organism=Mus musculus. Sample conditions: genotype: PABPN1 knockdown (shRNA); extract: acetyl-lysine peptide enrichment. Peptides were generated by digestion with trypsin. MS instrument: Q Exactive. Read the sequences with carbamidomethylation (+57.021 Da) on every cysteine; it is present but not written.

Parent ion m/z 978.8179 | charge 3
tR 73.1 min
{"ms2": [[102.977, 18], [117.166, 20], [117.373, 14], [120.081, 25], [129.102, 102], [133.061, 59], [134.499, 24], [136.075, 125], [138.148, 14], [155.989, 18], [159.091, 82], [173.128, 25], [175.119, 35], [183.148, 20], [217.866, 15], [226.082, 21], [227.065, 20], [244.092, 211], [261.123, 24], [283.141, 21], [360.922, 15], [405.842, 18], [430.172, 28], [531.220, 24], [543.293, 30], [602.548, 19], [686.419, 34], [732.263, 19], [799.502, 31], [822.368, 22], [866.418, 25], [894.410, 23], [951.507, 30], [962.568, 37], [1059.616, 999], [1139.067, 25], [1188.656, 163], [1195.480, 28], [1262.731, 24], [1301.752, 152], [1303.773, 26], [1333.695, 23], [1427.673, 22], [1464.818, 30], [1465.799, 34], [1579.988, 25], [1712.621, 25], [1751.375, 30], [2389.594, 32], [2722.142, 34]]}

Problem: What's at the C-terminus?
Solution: Residue: arginine (R).

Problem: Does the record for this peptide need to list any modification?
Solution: Yes. On the peptide: acetylation on K18.

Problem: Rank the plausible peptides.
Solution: DQWTKYEEDKFYLEPYLK[Acetyl]EVIR - 99%

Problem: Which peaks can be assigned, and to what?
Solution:
- imm. F, 120.081
- imm. Y, 136.075
- imm. W, 159.091
- y1, 175.119
- b2-H2O, 226.082
- b2-NH3, 227.065
- b2, 244.092
- int. PY, 261.123
- b3, 430.172
- b4, 531.220
- y5, 686.419
- y6, 799.502
- y7, 962.568
- y8, 1059.616
- y9, 1188.656
- b9, 1195.480
- y10, 1301.752
- y11, 1464.818

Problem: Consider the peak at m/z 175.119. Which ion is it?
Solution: mz=175.119; ion=y1; description=the last residue (R), charge 1+

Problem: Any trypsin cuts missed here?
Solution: Yes, 2: after K5 and K10.

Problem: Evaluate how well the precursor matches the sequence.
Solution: -5.7 ppm, based on a calculated m/z of 978.8235.

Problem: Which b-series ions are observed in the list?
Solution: b2, b3, b4 and b9.